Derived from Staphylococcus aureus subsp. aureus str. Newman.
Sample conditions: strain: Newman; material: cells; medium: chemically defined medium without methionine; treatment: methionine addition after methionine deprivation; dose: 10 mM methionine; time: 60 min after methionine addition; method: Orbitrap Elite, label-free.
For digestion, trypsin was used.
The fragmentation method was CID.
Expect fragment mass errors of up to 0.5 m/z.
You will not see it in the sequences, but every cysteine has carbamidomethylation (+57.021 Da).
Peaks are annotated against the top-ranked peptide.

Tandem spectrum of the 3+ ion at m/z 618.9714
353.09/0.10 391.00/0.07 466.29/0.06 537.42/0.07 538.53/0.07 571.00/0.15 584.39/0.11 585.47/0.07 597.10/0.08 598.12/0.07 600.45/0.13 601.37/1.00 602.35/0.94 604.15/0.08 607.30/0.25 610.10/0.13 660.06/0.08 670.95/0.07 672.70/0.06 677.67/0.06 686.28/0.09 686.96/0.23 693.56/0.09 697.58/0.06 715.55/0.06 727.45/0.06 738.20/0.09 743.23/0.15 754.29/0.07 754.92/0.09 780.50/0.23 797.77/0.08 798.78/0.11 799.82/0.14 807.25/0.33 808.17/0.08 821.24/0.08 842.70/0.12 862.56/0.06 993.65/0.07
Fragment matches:
537.42 y4
780.50 y6 +NE
993.65 y9 +GGV
571.00 y10^2 +M(ox)
821.24 y14^2
715.55 b6
660.06 b12^2
584.39 b5-H2O
Candidate: LTSNWLM(ox)GGVNEYLNK
Conf.: strong
Modified residues: oxidation on M7
Molecular formula: C82H127N21O26S
Calculated monoisotopic mass: 1853.8982 Da
Explained intensity: 14%
Cleavages seen: 5 of 15
Protein match: Aspartyl/glutamyl-tRNA(Asn/Gln) amidotransferase subunit B (gatB, A6QIC7)
Protein positions: 339-354
Measured neutral mass: 1853.892 Da